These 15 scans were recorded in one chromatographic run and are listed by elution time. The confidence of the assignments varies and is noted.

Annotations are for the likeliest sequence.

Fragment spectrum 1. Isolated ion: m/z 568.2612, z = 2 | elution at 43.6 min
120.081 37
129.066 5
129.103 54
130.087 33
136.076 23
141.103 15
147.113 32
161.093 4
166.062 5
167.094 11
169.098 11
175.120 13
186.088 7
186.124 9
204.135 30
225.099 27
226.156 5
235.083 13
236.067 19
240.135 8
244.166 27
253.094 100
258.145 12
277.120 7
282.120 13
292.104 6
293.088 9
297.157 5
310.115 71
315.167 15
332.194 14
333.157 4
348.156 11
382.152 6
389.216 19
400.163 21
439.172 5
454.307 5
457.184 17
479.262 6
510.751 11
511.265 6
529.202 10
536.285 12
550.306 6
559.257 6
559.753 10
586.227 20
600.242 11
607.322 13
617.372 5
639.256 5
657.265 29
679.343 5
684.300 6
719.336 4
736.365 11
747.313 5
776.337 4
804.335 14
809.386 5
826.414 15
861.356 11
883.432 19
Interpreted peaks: 147.113 -> y1 +K; 332.194 -> y3 +GQ; 479.262 -> y4 +F; 240.135 -> y4++; 550.306 -> y5 +A; 679.343 -> y6 +E; 826.414 -> y7 +F; 510.751 -> y8++ +H(cam); 310.115 -> b2 +DH(cam); 457.184 -> b3 +F; 586.227 -> b4 +E; 657.265 -> b5 +A; 804.335 -> b6 +F; 861.356 -> b7 +G; 129.103 -> y1-H2O; 130.087 -> y1-NH3; 258.145 -> y2-NH3; 315.167 -> y3-NH3; 809.386 -> y7-NH3; 292.104 -> b2-H2O; 439.172 -> b3-H2O; 639.256 -> b5-H2O; 282.120 -> a2; 776.337 -> a6; 559.257 -> parent-H2O++; 559.753 -> parent-NH3++; 186.088 -> int GQ; 277.120 -> int FE; 333.157 -> int FGQ; 348.156 -> int FEA; 120.081 -> imm F
Suggested sequence: DH(cam)FEAFGQK - toss-up, 55% or DHFE(cam)AFGQK - long shot, 15% or anything else - long shot, 30%

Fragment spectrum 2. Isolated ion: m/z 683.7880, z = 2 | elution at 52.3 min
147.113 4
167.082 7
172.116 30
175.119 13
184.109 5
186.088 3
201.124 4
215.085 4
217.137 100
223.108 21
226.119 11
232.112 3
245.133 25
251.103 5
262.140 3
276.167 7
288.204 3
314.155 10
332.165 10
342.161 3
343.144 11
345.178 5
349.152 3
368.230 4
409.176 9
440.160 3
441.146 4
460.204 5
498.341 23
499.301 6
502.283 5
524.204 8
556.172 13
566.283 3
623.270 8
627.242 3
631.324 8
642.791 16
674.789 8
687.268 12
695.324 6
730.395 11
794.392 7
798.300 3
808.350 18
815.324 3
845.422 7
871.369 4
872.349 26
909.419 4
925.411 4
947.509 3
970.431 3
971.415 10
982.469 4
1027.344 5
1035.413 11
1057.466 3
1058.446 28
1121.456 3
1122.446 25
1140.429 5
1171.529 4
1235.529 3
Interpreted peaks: 147.113 -> y1 +K; 262.140 -> y2 +D; 409.176 -> y3 +M(ox); 524.204 -> y4 +N(deam); 687.268 -> y5 +Y; 815.324 -> y6 +Q; 872.349 -> y7 +G; 1035.413 -> y8 +Y; 1122.446 -> y9 +S; 1235.529 -> y10 +L; 245.133 -> b2 +ML; 332.165 -> b3 +S; 345.178 -> y3-CH4SO; 460.204 -> y4-CH4SO; 623.270 -> y5-CH4SO; 798.300 -> y6-NH3; 808.350 -> y7-CH4SO; 971.415 -> y8-CH4SO; 1058.446 -> y9-CH4SO; 1171.529 -> y10-CH4SO; 314.155 -> b3-H2O; 217.137 -> a2; 674.789 -> parent-H2O++; 186.088 -> int GQ; 201.124 -> int LS; 223.108 -> int SY-CO; 251.103 -> int SY; 349.152 -> int YGQ
Suggested sequence: MLSYGQYN(deam)M(ox)DK - near certain, 99%
Chemical formula: C58H87N13O21S2; Calculated monoisotopic mass: 1365.5581 Da; Backbone bonds with an ion: 10 of 10

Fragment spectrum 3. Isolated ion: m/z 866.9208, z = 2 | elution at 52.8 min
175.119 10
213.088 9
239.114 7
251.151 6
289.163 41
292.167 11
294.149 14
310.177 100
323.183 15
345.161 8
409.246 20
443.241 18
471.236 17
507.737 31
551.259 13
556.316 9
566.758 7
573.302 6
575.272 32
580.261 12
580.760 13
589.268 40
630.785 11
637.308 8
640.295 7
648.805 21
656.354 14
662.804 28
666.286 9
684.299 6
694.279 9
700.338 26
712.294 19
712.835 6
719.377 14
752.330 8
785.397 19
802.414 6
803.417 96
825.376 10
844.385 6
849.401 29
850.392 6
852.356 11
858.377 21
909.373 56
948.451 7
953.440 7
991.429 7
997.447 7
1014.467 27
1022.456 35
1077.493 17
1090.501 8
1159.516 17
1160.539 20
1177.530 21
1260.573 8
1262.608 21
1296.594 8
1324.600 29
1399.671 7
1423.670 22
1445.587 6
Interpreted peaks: 310.177 -> y2 +YK; 409.246 -> y3 +V; 556.316 -> y4 +F; 719.377 -> y5 +Y; 948.451 -> y7 +ND; 1077.493 -> y8 +E; 1262.608 -> y9 +K(cam); 1399.671 -> y10 +H; 700.338 -> y10++; 471.236 -> b4; 656.354 -> b5 +K(cam); 785.397 -> b6 +E; 1014.467 -> b8 +ND; 507.737 -> b8++; 1177.530 -> b9 +Y; 589.268 -> b9++; 1324.600 -> b10 +F; 662.804 -> b10++; 1423.670 -> b11 +V; 292.167 -> y2-H2O; 997.447 -> b8-NH3; 1159.516 -> b9-H2O; 580.261 -> b9-H2O++; 580.760 -> b9-NH3++; 443.241 -> a4; 251.151 -> int IH; 323.183 -> int HK(cam)
Suggested sequence: YGIHK(cam)ENDYFVYK - very likely, 90%
Chemical formula: C82H113N19O23; Calculated monoisotopic mass: 1731.8257 Da; Backbone bonds with an ion: 8 of 12

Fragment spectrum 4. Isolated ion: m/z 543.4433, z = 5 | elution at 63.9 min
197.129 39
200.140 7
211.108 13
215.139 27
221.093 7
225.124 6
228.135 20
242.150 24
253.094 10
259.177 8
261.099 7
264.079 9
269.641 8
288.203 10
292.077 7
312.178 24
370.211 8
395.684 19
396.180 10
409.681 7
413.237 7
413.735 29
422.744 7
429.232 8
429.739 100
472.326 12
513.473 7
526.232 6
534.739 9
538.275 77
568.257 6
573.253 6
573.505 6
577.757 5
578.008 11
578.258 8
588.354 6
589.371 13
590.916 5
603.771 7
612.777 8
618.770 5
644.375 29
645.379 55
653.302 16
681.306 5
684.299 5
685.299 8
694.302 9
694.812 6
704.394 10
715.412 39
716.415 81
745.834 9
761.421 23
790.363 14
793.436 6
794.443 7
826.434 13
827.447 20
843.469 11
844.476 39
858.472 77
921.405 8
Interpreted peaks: 312.178 -> y2 +HR; 538.275 -> y4 +PE; 269.641 -> y4++; 653.302 -> y5 +D; 790.363 -> y6 +H; 395.684 -> y6++; 921.405 -> y7 +M; 578.258 -> y9++ +AY; 745.834 -> y12++ +SFT; 684.299 -> y17+++; 225.124 -> b2-H2O; 534.739 -> b10-H2O++; 603.771 -> b11-NH3++; 215.139 -> a2
Suggested sequence: ELYGSIHNN(deam)GHSFTAYMHDPEHR - likely, 70% or ELYGSIHN(deam)NGHSFTAYMHDPEHR - long shot, 15% or anything else - long shot, 15%

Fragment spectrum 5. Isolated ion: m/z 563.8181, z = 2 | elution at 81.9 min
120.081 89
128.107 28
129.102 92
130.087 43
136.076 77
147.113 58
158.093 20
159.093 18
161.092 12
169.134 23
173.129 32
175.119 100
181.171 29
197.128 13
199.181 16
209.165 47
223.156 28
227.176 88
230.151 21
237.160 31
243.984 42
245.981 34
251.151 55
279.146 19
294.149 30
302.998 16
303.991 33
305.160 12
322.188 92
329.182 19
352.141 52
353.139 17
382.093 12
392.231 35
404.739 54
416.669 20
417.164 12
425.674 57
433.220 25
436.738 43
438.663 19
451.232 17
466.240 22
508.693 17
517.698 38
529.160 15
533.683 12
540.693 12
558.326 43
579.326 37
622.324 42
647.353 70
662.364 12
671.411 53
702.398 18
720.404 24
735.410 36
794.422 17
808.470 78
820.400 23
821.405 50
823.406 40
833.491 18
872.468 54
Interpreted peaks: 147.113 -> y1 +K; 294.149 -> y2 +M(ox); 622.324 -> y5 +TNL; 735.410 -> y6 +L; 872.468 -> y7 +H; 436.738 -> y7++; 392.231 -> b3 +(ac)-VIH; 720.404 -> b6 +LTN; 833.491 -> b7 +L; 129.102 -> y1-H2O; 130.087 -> y1-NH3; 230.151 -> y2-CH4SO; 558.326 -> y5-CH4SO; 671.411 -> y6-CH4SO; 808.470 -> y7-CH4SO; 404.739 -> y7-CH4SO++; 237.160 -> b2-H2O; 702.398 -> b6-H2O; 227.176 -> a2; 329.182 -> int LTN; 466.240 -> int HLTN
Suggested sequence: (ac)-VIHLTNLM(ox)K - very likely, 85% or anything else - long shot, 15%
Chemical formula: C50H87N13O14S; Calculated monoisotopic mass: 1125.6216 Da; Backbone bonds with an ion: 6 of 8

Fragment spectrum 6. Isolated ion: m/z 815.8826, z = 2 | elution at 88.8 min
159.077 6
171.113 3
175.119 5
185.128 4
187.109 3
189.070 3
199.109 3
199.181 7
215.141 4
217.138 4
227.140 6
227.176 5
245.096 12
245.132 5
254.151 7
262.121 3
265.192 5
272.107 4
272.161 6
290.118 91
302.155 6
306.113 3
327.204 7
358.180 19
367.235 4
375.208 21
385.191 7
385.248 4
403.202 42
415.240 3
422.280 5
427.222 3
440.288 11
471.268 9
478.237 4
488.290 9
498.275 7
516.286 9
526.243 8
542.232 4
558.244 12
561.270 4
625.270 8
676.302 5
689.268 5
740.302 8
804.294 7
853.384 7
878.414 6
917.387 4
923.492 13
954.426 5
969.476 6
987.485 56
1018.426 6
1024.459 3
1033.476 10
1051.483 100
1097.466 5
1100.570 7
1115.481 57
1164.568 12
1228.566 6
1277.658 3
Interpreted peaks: 526.243 -> y4; 689.268 -> y5 +M(diox); 804.294 -> y6 +D; 917.387 -> y7 +L; 1018.426 -> y8 +T; 1115.481 -> y9 +P; 558.244 -> y9++; 1228.566 -> y10 +L; 159.077 -> b2 +TG; 290.118 -> b3 +M; 403.202 -> b4 +L; 516.286 -> b5 +L; 625.270 -> y5-CH4SO; 740.302 -> y6-CH4SO; 853.384 -> y7-CH4SO; 954.426 -> y8-CH4SO; 1051.483 -> y9-CH4SO; 1097.466 -> y9-H2O; 1164.568 -> y10-CH4SO; 1277.658 -> y11-CH4SO; 272.107 -> b3-H2O; 385.191 -> b4-H2O; 498.275 -> b5-H2O; 262.121 -> a3; 375.208 -> a4; 488.290 -> a5; 302.155 -> int GML; 415.240 -> int GMLL; 427.222 -> int PTLD
Suggested sequence: TGMLLPTLDM(diox)TMM(ox)K - toss-up, 40% or TGMLLPTLDM(diox)TM(ox)MK - toss-up, 40% or TGMLLPTLDMTM(diox)M(ox)K - long shot, 5%

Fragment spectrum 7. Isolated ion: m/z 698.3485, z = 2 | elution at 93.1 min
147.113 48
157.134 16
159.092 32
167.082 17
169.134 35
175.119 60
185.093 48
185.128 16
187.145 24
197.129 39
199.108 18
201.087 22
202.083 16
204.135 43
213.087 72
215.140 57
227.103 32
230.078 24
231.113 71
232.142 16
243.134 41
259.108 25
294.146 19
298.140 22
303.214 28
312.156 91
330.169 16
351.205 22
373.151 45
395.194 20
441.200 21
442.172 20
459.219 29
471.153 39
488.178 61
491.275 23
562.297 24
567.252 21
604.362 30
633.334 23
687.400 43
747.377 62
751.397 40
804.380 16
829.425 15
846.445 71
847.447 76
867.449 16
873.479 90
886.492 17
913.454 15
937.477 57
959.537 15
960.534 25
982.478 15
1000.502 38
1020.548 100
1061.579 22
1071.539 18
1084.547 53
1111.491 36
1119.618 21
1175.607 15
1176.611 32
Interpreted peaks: 175.119 -> y1 +R; 303.214 -> y2 +K; 491.275 -> y3 +M(cam); 604.362 -> y4 +I; 751.397 -> y5 +M(ox); 937.477 -> y6 +W; 1084.547 -> y7 +F; 213.087 -> b2 +DP; 312.156 -> b3 +V; 687.400 -> y5-CH4SO; 873.479 -> y6-CH4SO; 1020.548 -> y7-CH4SO; 1119.618 -> y8-CH4SO; 294.146 -> b3-H2O; 185.093 -> a2; 159.092 -> imm W
Suggested sequence: DPVFWM(ox)IM(cam)KR - toss-up, 45% or DPVFWM(ox)IMK(cam)R - long shot, 25% or anything else - long shot, 30%

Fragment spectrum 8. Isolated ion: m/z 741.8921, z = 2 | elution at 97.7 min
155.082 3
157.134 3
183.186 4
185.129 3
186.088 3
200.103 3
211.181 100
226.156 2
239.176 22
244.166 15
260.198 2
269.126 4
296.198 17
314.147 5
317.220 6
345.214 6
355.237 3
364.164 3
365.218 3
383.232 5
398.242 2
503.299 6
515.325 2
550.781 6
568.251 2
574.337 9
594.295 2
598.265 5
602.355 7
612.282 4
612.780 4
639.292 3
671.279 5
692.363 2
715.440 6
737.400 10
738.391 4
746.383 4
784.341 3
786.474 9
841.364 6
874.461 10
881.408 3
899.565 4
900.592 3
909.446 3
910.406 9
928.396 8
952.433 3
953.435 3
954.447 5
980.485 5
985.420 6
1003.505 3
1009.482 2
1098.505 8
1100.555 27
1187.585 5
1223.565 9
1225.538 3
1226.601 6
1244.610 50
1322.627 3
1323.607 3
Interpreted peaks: 260.198 -> y2 +IK; 317.220 -> y3 +G; 503.299 -> y4 +W; 574.337 -> y5 +A; 737.400 -> y6 +Y; 874.461 -> y7 +H; 1003.505 -> y8 +E; 1100.555 -> y9 +P; 550.781 -> y9++; 1187.585 -> y10 +S; 594.295 -> y10++; 1244.610 -> y11 +G; 239.176 -> b2 +(+26)-VI; 296.198 -> b3 +G; 383.232 -> b4 +S; 746.383 -> b7 +PEH; 909.446 -> b8 +Y; 980.485 -> b9 +A; 1226.601 -> y11-H2O; 365.218 -> b4-H2O; 211.181 -> a2; 355.237 -> a4; 364.164 -> int PEH; 598.265 -> int PEHYA; 784.341 -> int PEHYAW
Suggested sequence: (+26)-VIGSPEHYAWGIK - toss-up, 45% or anything else - toss-up, 55%

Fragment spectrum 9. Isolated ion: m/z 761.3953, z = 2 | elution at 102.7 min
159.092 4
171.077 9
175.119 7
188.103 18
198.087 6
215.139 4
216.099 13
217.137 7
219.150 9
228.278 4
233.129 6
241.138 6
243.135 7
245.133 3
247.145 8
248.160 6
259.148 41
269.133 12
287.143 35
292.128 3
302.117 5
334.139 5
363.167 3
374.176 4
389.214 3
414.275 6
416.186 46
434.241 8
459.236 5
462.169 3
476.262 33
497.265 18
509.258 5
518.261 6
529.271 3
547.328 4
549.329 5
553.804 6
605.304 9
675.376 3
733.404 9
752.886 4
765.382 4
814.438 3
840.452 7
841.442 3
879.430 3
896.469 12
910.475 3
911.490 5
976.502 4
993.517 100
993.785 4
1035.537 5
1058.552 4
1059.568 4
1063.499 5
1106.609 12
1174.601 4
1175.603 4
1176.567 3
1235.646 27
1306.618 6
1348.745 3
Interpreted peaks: 175.119 -> y1 +R; 476.262 -> y4 +PGF; 605.304 -> y5 +E; 733.404 -> y6 +K; 896.469 -> y7 +Y; 993.517 -> y8 +P; 497.265 -> y8++; 1106.609 -> y9 +L; 553.804 -> y9++; 1235.646 -> y10 +E; 1348.745 -> y11 +I; 287.143 -> b2 +(ac)-MI; 416.186 -> b3 +E; 529.271 -> b4 +L; 459.236 -> b7++ +PYK; 879.430 -> y7-NH3; 976.502 -> y8-NH3; 269.133 -> b2-H2O; 259.148 -> a2; 752.886 -> parent-NH3++; 215.139 -> int IE-CO; 243.135 -> int IE; 518.261 -> int PYKE
Suggested sequence: (ac)-MIELPYKEPGFR - likely, 80% or anything else - long shot, 20%

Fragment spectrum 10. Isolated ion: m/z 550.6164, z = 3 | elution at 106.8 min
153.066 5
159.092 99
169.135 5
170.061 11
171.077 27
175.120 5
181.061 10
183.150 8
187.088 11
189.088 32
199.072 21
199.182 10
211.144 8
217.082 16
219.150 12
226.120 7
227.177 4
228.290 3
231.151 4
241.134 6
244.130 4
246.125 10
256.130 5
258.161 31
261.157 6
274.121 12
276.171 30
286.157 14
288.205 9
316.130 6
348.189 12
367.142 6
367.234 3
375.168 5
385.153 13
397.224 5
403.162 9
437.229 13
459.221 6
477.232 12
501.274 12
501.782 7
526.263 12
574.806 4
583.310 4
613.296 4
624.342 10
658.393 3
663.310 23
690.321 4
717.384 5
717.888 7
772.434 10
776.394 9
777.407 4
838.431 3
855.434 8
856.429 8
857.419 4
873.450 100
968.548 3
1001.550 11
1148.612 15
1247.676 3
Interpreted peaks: 261.157 -> y2 +NK; 348.189 -> y3 +S; 477.232 -> y4 +E; 663.310 -> y5 +W; 776.394 -> y6 +L; 873.450 -> y7 +P; 437.229 -> y7++; 1001.550 -> y8 +K; 501.274 -> y8++; 1148.612 -> y9 +F; 574.806 -> y9++; 1247.676 -> y10 +V; 624.342 -> y10++; 717.384 -> y11++ +W; 217.082 -> b2 +(ac)-SS; 403.162 -> b3 +W; 244.130 -> y2-NH3; 459.221 -> y4-H2O; 855.434 -> y7-H2O; 199.072 -> b2-H2O; 385.153 -> b3-H2O; 856.429 -> b7-H2O; 857.419 -> b7-NH3; 189.088 -> a2; 375.168 -> a3; 183.150 -> int PL-CO; 211.144 -> int PL; 246.125 -> int SW-CO; 258.161 -> int WV-CO; 274.121 -> int SW; 276.171 -> int FK; 286.157 -> int WV; 316.130 -> int WE; 397.224 -> int PLW; 613.296 -> int PLWES; 159.092 -> imm W; 717.888 -> y11++ isotope
Suggested sequence: (ac)-SSWVFKPLWESNK - very likely, 85% or anything else - long shot, 15%
Chemical formula: C79H112N18O21; Calculated monoisotopic mass: 1648.8249 Da; Backbone bonds with an ion: 10 of 12; From protein: 30K protein 24 (101735775, H9B457)

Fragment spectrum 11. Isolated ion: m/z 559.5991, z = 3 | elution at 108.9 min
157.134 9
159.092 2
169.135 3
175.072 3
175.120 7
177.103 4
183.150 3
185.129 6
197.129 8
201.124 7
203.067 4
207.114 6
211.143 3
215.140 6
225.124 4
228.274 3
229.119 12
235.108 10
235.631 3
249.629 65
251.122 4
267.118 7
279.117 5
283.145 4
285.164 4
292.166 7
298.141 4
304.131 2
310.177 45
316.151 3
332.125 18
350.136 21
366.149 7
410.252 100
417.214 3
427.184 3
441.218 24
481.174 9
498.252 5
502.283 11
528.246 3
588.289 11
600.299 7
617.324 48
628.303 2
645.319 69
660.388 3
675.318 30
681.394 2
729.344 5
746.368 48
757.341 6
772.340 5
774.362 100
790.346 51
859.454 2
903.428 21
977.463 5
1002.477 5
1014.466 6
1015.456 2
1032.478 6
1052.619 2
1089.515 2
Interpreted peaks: 310.177 -> y2 +YK; 441.218 -> y3 +M; 588.289 -> y4 +F; 675.318 -> y5 +S; 790.346 -> y6 +D; 903.428 -> y7 +L; 1032.478 -> y8 +E; 498.252 -> b4; 249.629 -> b4++; 645.319 -> b5 +F; 774.362 -> b6 +E; 1002.477 -> b8 +LD; 1089.515 -> b9 +S; 292.166 -> y2-H2O; 772.340 -> y6-H2O; 1014.466 -> y8-H2O; 1015.456 -> y8-NH3; 757.341 -> b6-NH3; 617.324 -> a5; 746.368 -> a6; 175.072 -> int DS-CO; 201.124 -> int LD-CO; 203.067 -> int DS; 207.114 -> int SF-CO; 229.119 -> int LD; 235.108 -> int SF; 251.122 -> int MF-CO; 279.117 -> int MF; 298.141 -> int LDS-H2O; 316.151 -> int LDS; 332.125 -> int DSF-H2O; 350.136 -> int DSF; 366.149 -> int SFM; 481.174 -> int DSFM
Suggested sequence: RLD(-h2o)MFELDSFMYK - likely, 80% or anything else - long shot, 20%

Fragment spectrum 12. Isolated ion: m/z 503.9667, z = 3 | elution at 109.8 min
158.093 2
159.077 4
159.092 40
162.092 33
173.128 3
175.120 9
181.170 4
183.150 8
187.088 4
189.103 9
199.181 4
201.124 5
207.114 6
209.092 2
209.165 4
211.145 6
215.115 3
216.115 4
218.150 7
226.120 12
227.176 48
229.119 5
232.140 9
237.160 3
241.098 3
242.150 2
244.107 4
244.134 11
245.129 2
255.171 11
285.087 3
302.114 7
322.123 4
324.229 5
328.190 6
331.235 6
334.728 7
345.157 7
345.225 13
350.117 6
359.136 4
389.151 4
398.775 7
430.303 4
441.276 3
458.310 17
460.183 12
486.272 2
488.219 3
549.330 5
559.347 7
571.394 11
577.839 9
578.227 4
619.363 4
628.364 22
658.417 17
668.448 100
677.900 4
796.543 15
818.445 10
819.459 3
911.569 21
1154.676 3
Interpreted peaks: 175.120 -> y1 +R; 232.140 -> y2 +G; 345.225 -> y3 +I; 458.310 -> y4 +I; 571.394 -> y5 +I; 668.448 -> y6 +P; 334.728 -> y6++; 796.543 -> y7 +K; 398.775 -> y7++; 911.569 -> y8 +D; 549.330 -> y9++ +W; 1154.676 -> y10 +G; 577.839 -> y10++; 628.364 -> y11++ +T; 677.900 -> y12++ +V; 255.171 -> b2 +(ac)-LV; 158.093 -> y1-NH3; 215.115 -> y2-NH3; 619.363 -> y11-H2O++; 237.160 -> b2-H2O; 227.176 -> a2; 159.077 -> int TG; 173.128 -> int VT-CO; 183.150 -> int PI-CO; 201.124 -> int VT; 211.145 -> int PI; 216.115 -> int GW-CO; 244.107 -> int GW; 302.114 -> int WD; 324.229 -> int PII; 345.157 -> int TGW; 359.136 -> int GWD; 460.183 -> int TGWD; 159.092 -> imm W
Suggested sequence: (ac)-LVTGWDKPIIIGR - very likely, 85% or anything else - long shot, 15%
Chemical formula: C71H116N18O18; Calculated monoisotopic mass: 1508.8715 Da; Backbone bonds with an ion: 12 of 12

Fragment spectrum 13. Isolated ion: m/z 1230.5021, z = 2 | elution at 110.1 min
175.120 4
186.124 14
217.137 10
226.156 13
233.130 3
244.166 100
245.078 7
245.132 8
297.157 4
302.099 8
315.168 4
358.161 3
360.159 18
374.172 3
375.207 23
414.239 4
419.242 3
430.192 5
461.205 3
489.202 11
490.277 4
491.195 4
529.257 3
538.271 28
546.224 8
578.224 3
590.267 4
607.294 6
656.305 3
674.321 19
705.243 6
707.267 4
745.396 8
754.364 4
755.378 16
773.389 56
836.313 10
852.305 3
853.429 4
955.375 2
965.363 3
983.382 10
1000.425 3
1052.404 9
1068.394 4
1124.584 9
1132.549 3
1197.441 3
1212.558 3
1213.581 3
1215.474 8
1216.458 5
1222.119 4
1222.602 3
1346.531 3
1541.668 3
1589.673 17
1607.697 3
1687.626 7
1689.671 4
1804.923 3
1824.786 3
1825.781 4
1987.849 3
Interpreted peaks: 244.166 -> y2 +PK; 375.207 -> y3 +M; 538.271 -> y4 +Y; 1687.626 -> y13; 245.132 -> b2 +ML; 360.159 -> b3 +D; 489.202 -> b4 +E; 546.224 -> b5 +G; 674.321 -> b6 +K; 773.389 -> b7 +V; 226.156 -> y2-H2O; 656.305 -> b6-H2O; 755.378 -> b7-H2O; 217.137 -> a2; 461.205 -> a4; 745.396 -> a7; 186.124 -> int GK; 245.078 -> int DE; 297.157 -> int EGK-H2O; 302.099 -> int DEG; 315.168 -> int EGK; 358.161 -> int LDE; 414.239 -> int EGKV; 430.192 -> int DEGK
Suggested sequence: MLDEGKVPFDM(ox)SEEFC(triox)YMPK - toss-up, 40% or anything else - toss-up, 60%

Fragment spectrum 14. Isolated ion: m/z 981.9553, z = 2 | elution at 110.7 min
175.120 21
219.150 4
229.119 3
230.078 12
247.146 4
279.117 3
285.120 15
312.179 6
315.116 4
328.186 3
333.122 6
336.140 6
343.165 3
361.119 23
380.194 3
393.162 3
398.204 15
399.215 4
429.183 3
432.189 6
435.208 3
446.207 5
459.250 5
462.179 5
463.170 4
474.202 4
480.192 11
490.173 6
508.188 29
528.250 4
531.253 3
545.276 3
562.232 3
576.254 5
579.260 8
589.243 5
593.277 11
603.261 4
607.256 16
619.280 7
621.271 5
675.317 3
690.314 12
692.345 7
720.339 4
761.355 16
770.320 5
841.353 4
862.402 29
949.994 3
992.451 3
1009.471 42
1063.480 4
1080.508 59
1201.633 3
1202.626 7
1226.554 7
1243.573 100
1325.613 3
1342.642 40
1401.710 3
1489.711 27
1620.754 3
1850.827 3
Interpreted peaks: 175.120 -> y1 +R; 312.179 -> y2 +H; 459.250 -> y3 +F; 619.280 -> y4 +C(cam); 690.314 -> y5 +A; 761.355 -> y6 +A; 862.402 -> y7 +T; 1009.471 -> y8 +F; 1080.508 -> y9 +A; 1243.573 -> y10 +Y; 1342.642 -> y11 +V; 1489.711 -> y12 +F; 1620.754 -> y13 +M; 229.119 -> b2 +IN(deam); 343.165 -> b4 +GG; 474.202 -> b5 +M; 621.271 -> b6 +F; 720.339 -> b7 +V; 992.451 -> y8-NH3; 1063.480 -> y9-NH3; 1226.554 -> y10-NH3; 1325.613 -> y11-NH3; 603.261 -> b6-H2O; 446.207 -> a5; 593.277 -> a6; 692.345 -> a7; 219.150 -> int FV-CO; 230.078 -> int N(deam)GG; 247.146 -> int FV; 279.117 -> int MF; 336.140 -> int GMF; 361.119 -> int N(deam)GGM; 393.162 -> int GGMF; 435.208 -> int GMFV
Suggested sequence: IN(deam)GGMFVYAFTAAC(cam)FHR - near certain, 98%
Chemical formula: C90H127N23O23S2; Calculated monoisotopic mass: 1961.8917 Da; Backbone bonds with an ion: 14 of 16

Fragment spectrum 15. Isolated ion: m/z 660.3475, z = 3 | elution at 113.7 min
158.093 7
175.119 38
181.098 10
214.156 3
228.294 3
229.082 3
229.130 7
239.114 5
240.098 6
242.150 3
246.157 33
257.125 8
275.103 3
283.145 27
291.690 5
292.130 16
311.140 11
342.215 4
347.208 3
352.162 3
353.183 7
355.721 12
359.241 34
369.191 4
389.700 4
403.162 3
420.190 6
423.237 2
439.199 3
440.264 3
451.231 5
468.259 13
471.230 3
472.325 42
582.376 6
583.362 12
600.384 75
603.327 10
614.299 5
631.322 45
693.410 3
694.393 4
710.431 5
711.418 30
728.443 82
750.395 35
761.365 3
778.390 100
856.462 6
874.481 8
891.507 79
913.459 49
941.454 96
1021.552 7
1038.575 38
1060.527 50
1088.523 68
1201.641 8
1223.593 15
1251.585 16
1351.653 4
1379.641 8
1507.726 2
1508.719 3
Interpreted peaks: 175.119 -> y1 +R; 246.157 -> y2 +A; 359.241 -> y3 +L; 472.325 -> y4 +L; 600.384 -> y5 +Q; 728.443 -> y6 +Q; 891.507 -> y7 +Y; 1038.575 -> y8 +F; 1201.641 -> y9 +Y; 369.191 -> b3 +(+26)-RGE; 468.259 -> b4 +V; 631.322 -> b5 +Y; 778.390 -> b6 +F; 389.700 -> b6++; 941.454 -> b7 +Y; 471.230 -> b7++; 1088.523 -> b8 +F; 1251.585 -> b9 +Y; 1379.641 -> b10 +Q; 158.093 -> y1-NH3; 229.130 -> y2-NH3; 342.215 -> y3-NH3; 583.362 -> y5-NH3; 711.418 -> y6-NH3; 874.481 -> y7-NH3; 1021.552 -> y8-NH3; 352.162 -> b3-NH3; 451.231 -> b4-NH3; 614.299 -> b5-NH3; 761.365 -> b6-NH3; 440.264 -> a4; 603.327 -> a5; 750.395 -> a6; 913.459 -> a7; 1060.527 -> a8; 1223.593 -> a9; 1351.653 -> a10; 214.156 -> int QL-CO; 242.150 -> int QL; 257.125 -> int QQ; 283.145 -> int YF-CO; 292.130 -> int YQ; 311.140 -> int YF; 420.190 -> int YQQ; 439.199 -> int FYQ
Suggested sequence: (+26)-RGEVYFYFYQQLLAR - very likely, 85% or anything else - long shot, 15%
Calculated monoisotopic mass: 1978.0101 Da; Backbone bonds with an ion: 12 of 14

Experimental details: Organism of origin: Bombyx mori. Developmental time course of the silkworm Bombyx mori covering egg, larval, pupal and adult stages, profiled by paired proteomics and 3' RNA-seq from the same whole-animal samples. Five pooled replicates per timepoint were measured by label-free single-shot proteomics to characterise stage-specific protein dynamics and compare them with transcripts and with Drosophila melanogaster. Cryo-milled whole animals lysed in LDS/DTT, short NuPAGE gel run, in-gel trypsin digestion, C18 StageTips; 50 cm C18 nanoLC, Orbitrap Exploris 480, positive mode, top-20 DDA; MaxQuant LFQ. Conditions of this sample: material: whole animal; time: pupa, day 3 post-pupation; stage: pupa. The proteins underwent trypsin digestion. Instrument and fragmentation method: Orbitrap Exploris 480, HCD.